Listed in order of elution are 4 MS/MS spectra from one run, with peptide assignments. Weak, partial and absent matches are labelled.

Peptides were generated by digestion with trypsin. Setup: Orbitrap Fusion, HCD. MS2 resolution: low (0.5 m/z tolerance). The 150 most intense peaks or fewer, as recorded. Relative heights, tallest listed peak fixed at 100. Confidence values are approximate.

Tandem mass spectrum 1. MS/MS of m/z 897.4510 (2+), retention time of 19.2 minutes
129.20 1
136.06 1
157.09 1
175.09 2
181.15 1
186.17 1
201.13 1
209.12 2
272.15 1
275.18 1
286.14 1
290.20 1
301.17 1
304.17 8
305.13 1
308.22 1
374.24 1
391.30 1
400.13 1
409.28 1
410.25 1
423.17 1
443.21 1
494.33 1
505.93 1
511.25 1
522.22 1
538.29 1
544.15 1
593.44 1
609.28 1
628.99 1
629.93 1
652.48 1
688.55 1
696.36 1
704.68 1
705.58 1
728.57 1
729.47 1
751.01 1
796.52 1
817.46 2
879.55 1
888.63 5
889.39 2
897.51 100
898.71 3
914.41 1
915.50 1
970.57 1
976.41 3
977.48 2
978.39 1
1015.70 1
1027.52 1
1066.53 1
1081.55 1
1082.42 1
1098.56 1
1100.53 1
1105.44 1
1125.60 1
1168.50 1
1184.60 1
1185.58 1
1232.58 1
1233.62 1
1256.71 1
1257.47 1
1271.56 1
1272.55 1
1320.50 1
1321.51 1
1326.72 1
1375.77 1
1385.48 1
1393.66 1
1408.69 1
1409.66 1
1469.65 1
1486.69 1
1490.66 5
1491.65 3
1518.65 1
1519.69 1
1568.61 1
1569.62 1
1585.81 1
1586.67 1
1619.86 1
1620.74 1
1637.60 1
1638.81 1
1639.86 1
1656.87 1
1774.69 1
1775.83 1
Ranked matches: unknown

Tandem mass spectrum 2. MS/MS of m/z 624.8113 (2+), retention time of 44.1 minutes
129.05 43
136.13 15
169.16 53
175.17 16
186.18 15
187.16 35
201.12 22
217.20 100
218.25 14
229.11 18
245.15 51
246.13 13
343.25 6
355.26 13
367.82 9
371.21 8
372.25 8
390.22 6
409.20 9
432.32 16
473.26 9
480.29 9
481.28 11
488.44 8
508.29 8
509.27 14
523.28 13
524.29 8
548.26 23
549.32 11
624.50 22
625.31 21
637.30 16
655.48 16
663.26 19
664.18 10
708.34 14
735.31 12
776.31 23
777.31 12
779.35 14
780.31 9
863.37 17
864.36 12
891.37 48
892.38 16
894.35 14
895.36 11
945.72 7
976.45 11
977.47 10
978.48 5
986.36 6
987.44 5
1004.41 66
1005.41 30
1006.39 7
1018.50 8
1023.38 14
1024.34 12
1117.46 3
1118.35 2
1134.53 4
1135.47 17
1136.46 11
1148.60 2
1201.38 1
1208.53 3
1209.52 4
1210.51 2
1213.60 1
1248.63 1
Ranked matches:
  IMIDLDGTENK: 0.99
Molecular formula: C52H89N13O20S
Share of listed intensity explained: 46%
Order not shown by the fragments: G7-T8, E9-K11
Annotation:
m/z 129.05: y1-H2O
m/z 217.20: a2
m/z 245.15: b2
m/z 372.25: y3-H2O
m/z 390.22: y3
m/z 473.26: b4
m/z 548.26: y5
m/z 549.32: y5 M+1
m/z 663.26: y6
m/z 664.18: y6 M+1
m/z 776.31: y7
m/z 777.31: y7 M+1
m/z 891.37: y8
m/z 892.38: y8 M+1
m/z 986.36: y9-H2O
m/z 1004.41: y9
m/z 1005.41: y9 M+1
m/z 1117.46: y10-H2O
m/z 1118.35: y10-H2O M+1
m/z 1135.47: y10
m/z 1136.46: y10 M+1

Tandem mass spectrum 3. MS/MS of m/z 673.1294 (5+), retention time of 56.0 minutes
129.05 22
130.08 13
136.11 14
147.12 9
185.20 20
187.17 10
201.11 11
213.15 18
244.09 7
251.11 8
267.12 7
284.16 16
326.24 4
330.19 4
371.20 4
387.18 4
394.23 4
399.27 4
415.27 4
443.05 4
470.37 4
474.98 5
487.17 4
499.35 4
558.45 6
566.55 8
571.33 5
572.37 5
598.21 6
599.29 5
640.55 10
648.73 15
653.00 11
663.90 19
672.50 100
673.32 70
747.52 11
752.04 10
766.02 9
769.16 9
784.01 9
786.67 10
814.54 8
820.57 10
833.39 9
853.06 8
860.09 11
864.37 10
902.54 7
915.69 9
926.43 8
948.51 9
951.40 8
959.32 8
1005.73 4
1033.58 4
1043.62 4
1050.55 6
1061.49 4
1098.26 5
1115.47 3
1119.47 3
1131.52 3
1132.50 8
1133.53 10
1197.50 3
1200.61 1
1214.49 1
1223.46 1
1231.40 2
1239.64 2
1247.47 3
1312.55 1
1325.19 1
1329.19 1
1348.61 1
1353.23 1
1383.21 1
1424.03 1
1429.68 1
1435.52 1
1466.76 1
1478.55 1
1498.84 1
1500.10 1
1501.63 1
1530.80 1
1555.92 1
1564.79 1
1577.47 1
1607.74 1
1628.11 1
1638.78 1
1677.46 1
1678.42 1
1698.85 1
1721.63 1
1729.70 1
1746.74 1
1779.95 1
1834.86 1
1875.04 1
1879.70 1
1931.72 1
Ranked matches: no confident match

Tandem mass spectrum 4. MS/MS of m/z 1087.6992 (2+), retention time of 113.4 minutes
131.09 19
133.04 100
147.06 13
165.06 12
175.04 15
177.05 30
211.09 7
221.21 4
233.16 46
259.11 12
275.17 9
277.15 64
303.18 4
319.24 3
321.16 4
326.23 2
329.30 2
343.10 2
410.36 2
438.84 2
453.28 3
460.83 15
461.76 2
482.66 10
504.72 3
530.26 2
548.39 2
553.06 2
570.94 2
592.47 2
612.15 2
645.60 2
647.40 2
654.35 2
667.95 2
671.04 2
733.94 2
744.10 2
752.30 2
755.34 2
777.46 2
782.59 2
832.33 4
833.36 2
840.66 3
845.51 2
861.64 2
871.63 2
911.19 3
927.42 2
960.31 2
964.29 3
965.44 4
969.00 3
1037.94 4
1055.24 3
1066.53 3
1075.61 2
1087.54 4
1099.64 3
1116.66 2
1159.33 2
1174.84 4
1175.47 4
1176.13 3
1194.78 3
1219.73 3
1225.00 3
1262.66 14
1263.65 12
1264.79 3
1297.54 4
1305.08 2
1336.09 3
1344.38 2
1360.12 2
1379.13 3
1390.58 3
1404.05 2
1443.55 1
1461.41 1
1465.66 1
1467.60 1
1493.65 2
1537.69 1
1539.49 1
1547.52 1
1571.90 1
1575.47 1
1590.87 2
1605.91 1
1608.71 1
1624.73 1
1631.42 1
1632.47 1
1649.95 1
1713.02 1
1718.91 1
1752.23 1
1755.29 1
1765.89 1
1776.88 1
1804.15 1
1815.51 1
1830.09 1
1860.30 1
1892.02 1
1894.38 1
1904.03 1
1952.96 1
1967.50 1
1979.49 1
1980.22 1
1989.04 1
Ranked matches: no reliable match